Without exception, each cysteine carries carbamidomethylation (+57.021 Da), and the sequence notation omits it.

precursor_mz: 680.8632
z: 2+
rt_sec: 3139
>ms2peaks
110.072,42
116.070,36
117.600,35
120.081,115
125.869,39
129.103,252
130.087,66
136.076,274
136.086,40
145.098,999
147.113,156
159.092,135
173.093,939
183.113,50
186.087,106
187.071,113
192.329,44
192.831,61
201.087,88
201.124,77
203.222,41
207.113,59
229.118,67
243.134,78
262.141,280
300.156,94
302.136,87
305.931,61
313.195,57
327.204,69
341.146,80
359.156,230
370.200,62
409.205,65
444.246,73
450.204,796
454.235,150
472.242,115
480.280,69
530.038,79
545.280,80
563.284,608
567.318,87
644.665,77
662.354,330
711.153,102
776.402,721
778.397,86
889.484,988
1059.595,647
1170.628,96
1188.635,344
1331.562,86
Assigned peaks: 147.113 = y1 +K, 262.141 = y2 +D, 450.204 = y4 +GM, 563.284 = y5 +I, 662.354 = y6 +V, 776.402 = y7 +N, 889.484 = y8 +L, 1059.595 = y10 +GL, 1188.635 = y11 +E, 173.093 = b2 +TA, 302.136 = b3 +E, 359.156 = b4 +G, 472.242 = b5 +L, 129.103 = y1-H2O, 130.087 = y1-NH3, 545.280 = y5-H2O, 1170.628 = y11-H2O, 341.146 = b4-H2O, 454.235 = b5-H2O, 567.318 = b6-H2O, 145.098 = a2, 444.246 = a5, 187.071 = int. EG, 201.087 = int. AE, 300.156 = int. EGL, 327.204 = int. LNV
Sequence: TAEGLLNVIGMDK
Confidence: 99%
Modified residues: none; Molecular formula: C58H101N15O20S; Intensity explained: 81%; Order taken from the database: T1-A2, G10-M11

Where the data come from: The biological source of the sample is Homo sapiens. Fragmentation used: HCD.